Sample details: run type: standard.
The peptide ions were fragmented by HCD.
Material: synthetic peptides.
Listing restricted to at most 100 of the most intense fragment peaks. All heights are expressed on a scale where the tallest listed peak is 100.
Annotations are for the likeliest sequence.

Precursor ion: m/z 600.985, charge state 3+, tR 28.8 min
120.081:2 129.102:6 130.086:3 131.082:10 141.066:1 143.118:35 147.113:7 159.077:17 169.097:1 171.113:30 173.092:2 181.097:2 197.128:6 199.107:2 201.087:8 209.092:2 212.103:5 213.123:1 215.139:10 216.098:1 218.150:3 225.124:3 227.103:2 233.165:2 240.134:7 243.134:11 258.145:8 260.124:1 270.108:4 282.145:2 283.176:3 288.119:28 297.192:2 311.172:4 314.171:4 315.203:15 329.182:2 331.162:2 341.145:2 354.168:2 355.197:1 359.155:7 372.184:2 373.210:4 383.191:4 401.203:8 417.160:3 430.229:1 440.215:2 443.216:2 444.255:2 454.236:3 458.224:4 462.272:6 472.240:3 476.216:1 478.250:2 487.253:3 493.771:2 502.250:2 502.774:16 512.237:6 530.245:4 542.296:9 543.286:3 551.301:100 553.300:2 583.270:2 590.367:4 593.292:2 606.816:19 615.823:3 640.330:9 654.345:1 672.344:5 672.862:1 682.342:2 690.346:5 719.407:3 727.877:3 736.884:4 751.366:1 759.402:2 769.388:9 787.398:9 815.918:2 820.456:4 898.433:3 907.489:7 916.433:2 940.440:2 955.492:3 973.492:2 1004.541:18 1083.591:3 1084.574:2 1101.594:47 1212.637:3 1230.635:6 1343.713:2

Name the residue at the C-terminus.
Lysine, i.e. K.

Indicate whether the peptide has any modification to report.
The answer is no.

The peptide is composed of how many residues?
Number of residues: 17.

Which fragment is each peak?
y1 = 147.113, y2 = 218.150, y3 = 315.203, y4 = 462.272, y5 = 590.367, y6 = 719.407, y7 = 820.456, y8 = 907.489, y9 = 1004.541, y9++ = 502.774, y10 = 1101.594, y10++ = 551.301, y11 = 1230.635, y11++ = 615.823, y12 = 1343.713, y13++ = 736.884, y15++ = 815.918, b2 = 171.113, b3 = 258.145, b4 = 329.182, b5 = 458.224, y1-H2O = 129.102, y1-NH3 = 130.086, y3-H2O = 297.192, y9-H2O++ = 493.771, y10-H2O = 1083.591, y10-NH3 = 1084.574, y10-H2O++ = 542.296, y11-H2O++ = 606.816, y13-H2O++ = 727.877, b3-H2O = 240.134, b4-H2O = 311.172, b5-H2O = 440.215, b6-H2O = 553.300, b7-H2O = 682.342, a2 = 143.118, a5 = 430.229, int. AS-CO = 131.082, int. AS-H2O = 141.066, int. AS = 159.077, int. PA = 169.097, int. AE-CO = 173.092, int. EP-CO = 199.107, int. AE = 201.087, int. EP-H2O = 209.092, int. EI-CO = 215.139, int. EI-H2O = 225.124, int. EP = 227.103, int. EI = 243.134, int. SAE-H2O = 270.108, int. PPS = 282.145, int. SAE = 288.119, int. AEI = 314.171, int. ASAE = 359.155, int. PPST = 383.191, int. SAEI = 401.203, int. AEIE = 443.216, int. PPSTE = 512.237, int. PPSTEK = 640.330, int. PSTEKF = 690.346, imm. F = 120.081

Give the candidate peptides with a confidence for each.
VASAEIEPPSTEKFPAK (99%)

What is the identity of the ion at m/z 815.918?
That peak, m/z 815.918, is y15++: the last 15 residues (SAEIEPPSTEKFPAK), charge 2+.